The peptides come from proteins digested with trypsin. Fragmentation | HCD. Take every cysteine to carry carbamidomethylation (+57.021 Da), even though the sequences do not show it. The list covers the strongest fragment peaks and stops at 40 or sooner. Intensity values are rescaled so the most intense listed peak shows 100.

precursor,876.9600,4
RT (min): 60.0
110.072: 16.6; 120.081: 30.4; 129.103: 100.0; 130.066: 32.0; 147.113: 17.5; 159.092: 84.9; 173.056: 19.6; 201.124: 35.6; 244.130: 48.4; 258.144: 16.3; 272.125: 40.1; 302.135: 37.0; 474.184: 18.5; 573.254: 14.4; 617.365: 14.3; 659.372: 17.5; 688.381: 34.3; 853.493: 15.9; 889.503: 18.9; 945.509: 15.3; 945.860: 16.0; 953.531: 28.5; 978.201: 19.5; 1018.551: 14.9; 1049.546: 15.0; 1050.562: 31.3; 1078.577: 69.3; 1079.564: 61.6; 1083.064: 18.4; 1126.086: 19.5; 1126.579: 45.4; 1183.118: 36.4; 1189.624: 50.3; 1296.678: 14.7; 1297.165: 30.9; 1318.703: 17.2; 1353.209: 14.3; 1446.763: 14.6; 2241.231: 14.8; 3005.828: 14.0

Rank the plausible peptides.
N[+0.9840]GVSDVVKINLNSEEEALFKKSAETLWNIQK [secure, 99%]

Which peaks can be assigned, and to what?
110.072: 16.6 ?; 120.081: 30.4 imm. F; 129.103: 100.0 y1-H2O; 130.066: 32.0 ?; 147.113: 17.5 y1; 159.092: 84.9 imm. W; 173.056: 19.6 b2; 201.124: 35.6 ?; 244.130: 48.4 a3; 258.144: 16.3 y2-NH3; 272.125: 40.1 b3; 302.135: 37.0 VSD internal; 474.184: 18.5 b5; 573.254: 14.4 b6; 617.365: 14.3 ?; 659.372: 17.5 ?; 688.381: 34.3 y5; 853.493: 15.9 y14^2; 889.503: 18.9 ?; 945.509: 15.3 ?; 945.860: 16.0 ?; 953.531: 28.5 y16^2; 978.201: 19.5 y25^3; 1018.551: 14.9 ?; 1049.546: 15.0 ?; 1050.562: 31.3 ?; 1078.577: 69.3 y28^3; 1079.564: 61.6 ?; 1083.064: 18.4 ?; 1126.086: 19.5 y19^2; 1126.579: 45.4 y19^2 isotope; 1183.118: 36.4 y20^2; 1189.624: 50.3 y10; 1296.678: 14.7 y22^2; 1297.165: 30.9 ?; 1318.703: 17.2 ?; 1353.209: 14.3 y23^2; 1446.763: 14.6 ?; 2241.231: 14.8 ?; 3005.828: 14.0 ?

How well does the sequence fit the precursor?
Using the theoretical m/z of 876.9610, one obtains an error of -1.1 ppm.

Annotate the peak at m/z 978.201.
m/z 978.201 is labelled y25^3, which refers to the last 25 residues (VKINLNSEEEALFKKSAETLWNIQK), charge 3+.

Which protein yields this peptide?
L-lactate dehydrogenase C chain (LDHC, P07864), residues 298 to 328.